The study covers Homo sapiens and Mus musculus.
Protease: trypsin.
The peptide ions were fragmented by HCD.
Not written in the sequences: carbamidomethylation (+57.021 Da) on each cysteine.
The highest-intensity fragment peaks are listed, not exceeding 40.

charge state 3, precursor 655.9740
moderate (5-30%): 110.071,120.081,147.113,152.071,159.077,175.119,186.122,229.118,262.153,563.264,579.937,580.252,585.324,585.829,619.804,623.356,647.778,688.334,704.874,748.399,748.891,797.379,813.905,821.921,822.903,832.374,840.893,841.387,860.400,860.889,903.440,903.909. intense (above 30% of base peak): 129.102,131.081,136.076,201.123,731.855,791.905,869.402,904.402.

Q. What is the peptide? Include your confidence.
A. DLGSMSHLTGYETDRQR (99%)

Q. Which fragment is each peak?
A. imm. H = 110.071, int. TG-CO = 131.081, imm. Y = 136.076, int. TG = 159.077, y1 = 175.119, a2 = 201.123, b2 = 229.118, y9^2+ = 563.264, y15^3+ = 579.937, y10^2+ = 619.804, y11^2+ = 688.334, y12^2+ = 731.855, y13^2+ = 797.379, b15^2+ = 832.374, y14^2+ = 840.893, b8 = 841.387, y15-H2O^2+ = 860.400, y15-NH3^2+ = 860.889, y15^2+ = 869.402